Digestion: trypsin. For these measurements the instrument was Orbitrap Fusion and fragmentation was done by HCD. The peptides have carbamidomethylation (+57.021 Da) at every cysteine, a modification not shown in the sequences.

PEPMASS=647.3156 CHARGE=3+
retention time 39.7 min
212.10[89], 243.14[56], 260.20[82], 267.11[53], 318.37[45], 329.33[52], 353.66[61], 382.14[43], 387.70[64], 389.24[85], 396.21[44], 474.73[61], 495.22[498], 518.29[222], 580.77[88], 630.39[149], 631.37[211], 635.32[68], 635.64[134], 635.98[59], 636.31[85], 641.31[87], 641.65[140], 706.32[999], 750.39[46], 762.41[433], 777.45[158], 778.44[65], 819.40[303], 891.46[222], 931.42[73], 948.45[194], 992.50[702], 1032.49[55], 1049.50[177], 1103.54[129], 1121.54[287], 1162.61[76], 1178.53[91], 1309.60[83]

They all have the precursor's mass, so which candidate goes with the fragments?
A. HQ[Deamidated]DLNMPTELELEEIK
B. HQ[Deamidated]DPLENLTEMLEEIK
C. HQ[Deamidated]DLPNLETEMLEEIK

Answer: C
Matched b and y ions by option: 7 for A, 13 for B and 18 for C.

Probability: 0.98
Ion assignments:
212.10	internal PN
243.14	internal LE
260.20	y2
267.11	b2
353.66	b6 2+
382.14	b3
389.24	y3
474.73	b8 2+
495.22	b4
518.29	y4
580.77	b10-H2O 2+
631.37	y5
641.31	precursor-H2O 3+
641.65	precursor-NH3 3+
706.32	b6
762.41	y6
819.40	b7
891.46	y7
931.42	b8-NH3
948.45	b8
992.50	y8
1049.50	b9
1103.54	y9-H2O
1121.54	y9
1178.53	b10